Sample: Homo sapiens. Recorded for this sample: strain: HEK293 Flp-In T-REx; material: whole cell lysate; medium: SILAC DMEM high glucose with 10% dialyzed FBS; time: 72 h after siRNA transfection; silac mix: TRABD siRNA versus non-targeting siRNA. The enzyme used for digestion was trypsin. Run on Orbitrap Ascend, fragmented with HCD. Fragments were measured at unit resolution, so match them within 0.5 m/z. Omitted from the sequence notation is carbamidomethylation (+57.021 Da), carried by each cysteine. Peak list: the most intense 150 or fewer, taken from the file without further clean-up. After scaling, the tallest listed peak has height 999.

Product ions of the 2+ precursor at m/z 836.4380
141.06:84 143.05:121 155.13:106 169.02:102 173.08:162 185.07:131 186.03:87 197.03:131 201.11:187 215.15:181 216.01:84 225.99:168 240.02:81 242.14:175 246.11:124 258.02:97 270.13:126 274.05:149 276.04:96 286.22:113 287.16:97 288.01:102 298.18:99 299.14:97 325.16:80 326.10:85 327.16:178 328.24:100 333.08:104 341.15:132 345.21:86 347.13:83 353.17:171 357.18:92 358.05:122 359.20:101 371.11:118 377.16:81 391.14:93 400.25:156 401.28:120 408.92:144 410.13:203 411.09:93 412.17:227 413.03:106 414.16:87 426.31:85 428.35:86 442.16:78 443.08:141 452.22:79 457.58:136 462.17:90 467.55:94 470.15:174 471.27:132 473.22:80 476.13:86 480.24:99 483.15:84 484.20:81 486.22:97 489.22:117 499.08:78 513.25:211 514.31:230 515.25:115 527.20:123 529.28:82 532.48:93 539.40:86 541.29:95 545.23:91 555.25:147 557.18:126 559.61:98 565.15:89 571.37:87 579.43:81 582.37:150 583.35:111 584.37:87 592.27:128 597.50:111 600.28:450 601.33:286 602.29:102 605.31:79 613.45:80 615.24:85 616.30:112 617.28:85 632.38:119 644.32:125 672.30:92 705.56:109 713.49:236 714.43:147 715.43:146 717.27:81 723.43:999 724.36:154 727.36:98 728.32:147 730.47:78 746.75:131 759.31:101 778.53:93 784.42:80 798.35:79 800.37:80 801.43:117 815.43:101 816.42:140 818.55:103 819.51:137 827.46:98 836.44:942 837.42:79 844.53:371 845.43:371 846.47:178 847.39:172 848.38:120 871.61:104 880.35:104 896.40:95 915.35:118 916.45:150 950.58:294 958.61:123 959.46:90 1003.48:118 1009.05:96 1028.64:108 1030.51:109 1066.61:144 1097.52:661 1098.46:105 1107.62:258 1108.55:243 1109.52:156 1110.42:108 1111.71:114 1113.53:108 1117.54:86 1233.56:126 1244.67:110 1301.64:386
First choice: EIQGFFNIPVDNLR[+10.0083]
Reliability: very strong
Lower-ranked matches: none
PTMs: a heavy SILAC label on R14
Elemental formula: C70[13C]6H116N16[15N]4O22
Calculated mass: 1670.8656 Da
Precursor mass error: -2.5 ppm
Backbone bonds with an ion: 9 of 13
Organism: Homo sapiens
Residues the ladder does not order: E1-Q3, N7-I8, P9-V10
Assigned peaks: 185.07 y1, 298.18 y2, 412.17 y3, 527.20 y4, 723.43 y6, 950.58 y8, 1097.52 y9, 1244.67 y10, 1301.64 y11, 371.11 b3, 353.17 b3-H2O, 410.13 b4-H2O, 557.18 b5-H2O, 215.15 a2, 827.46 precursor-H2O^2+, 724.36 y6 isotope, 1098.46 y9 isotope